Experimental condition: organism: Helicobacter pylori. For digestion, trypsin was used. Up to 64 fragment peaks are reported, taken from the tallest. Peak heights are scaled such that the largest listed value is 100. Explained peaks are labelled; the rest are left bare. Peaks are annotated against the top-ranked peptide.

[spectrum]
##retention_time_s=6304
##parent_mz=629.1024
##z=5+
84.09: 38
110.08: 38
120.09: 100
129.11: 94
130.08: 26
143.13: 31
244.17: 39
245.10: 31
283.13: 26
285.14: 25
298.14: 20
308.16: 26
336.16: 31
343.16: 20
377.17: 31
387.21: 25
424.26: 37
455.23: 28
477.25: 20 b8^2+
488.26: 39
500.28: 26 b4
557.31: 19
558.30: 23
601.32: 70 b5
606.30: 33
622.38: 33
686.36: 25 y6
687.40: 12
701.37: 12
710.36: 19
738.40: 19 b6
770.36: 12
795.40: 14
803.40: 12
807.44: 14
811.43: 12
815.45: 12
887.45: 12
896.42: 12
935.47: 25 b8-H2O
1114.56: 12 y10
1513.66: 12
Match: TREITHTNSC[+57.0215]YFTM[+15.9949]VAVENGKPTPM[+15.9949]PK (60%); or none of these (40%)
Measured neutral mass: 3140.476 Da